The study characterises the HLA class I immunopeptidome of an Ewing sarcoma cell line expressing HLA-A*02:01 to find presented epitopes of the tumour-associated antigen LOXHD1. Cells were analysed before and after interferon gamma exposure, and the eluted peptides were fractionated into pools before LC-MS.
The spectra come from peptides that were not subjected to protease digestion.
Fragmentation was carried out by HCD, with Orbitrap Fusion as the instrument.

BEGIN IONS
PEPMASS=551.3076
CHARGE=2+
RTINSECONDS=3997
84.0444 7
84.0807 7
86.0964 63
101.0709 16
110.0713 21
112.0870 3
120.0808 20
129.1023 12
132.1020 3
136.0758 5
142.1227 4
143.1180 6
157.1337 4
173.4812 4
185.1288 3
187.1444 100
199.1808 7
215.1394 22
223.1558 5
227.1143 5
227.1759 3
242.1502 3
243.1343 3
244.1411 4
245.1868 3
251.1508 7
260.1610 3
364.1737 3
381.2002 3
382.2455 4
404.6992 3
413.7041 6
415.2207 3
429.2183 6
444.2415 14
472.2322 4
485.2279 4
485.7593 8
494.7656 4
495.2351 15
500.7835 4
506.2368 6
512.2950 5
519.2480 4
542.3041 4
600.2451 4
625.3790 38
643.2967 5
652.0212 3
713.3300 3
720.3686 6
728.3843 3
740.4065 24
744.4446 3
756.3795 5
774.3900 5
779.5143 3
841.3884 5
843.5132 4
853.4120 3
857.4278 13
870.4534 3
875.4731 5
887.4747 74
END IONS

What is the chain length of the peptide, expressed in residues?
Number of residues: 9.

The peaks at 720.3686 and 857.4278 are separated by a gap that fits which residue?
Subtraction gives 137.0592, which matches the residue mass of histidine (H) (137.0589).

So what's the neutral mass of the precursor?
Taking the proton mass 1.00728 off the m/z and then multiplying by 2 gives 1100.601 Da.

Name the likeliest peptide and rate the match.
TLFDSRHLL
Estimated probability: 99%

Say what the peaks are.
a2 (187.1444), y7 (887.4747), Imm-L/I (86.0964), y5 (625.3790), y6 (740.4065), b2 (215.1394), Imm-H (110.0713), Imm-F (120.0808), y7²⁺ (444.2415), b7 (857.4278), b8²⁺ (485.7593), HL internal (251.1508), b6 (720.3686), FDSR internal (506.2368), b7²⁺ (429.2183), HL-CO internal (223.1558), SR internal (244.1411), precursor-H2O²⁺ (542.3041), y8²⁺ (500.7835), y3 (382.2455), y1 (132.1020), y2-H2O (227.1759), y2 (245.1868), SRH internal (381.2002), y7-NH3 (870.4534), Imm-R-NH3 (112.0870)

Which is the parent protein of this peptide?
Neurofibromin (NF1, P21359), residues 1245 to 1253.

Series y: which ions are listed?
y1, y2, y3, y5, y6, y7 and y8.

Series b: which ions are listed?
b2, b6, b7 and b8.